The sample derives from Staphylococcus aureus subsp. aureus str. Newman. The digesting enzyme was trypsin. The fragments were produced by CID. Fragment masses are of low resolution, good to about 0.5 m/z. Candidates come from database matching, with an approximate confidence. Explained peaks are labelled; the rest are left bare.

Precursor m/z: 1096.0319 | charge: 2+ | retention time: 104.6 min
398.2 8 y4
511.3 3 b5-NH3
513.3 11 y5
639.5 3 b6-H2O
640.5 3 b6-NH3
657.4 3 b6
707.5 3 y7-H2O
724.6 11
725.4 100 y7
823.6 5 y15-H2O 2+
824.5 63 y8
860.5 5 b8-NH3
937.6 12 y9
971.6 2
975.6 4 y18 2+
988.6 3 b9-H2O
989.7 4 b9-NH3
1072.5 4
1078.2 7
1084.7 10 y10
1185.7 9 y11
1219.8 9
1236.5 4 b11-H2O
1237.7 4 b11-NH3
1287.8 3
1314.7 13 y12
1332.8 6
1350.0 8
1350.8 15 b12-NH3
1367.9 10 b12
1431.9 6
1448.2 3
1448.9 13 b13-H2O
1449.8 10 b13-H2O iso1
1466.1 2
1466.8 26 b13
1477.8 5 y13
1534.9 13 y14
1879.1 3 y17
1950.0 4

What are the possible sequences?
QLATNEGYETFIVPDDVGGR[+10.0083] - confident, 99%

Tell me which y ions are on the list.
y4, y5, y7, y8, y9, y10, y11, y12, y13, y14, y17 and y18.

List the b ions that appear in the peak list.
b6, b12 and b13.

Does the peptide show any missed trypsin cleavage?
The peptide contains none.

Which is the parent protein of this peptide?
Glucose-6-phosphate isomerase (pgi, A6QFH3), residues 183 to 202.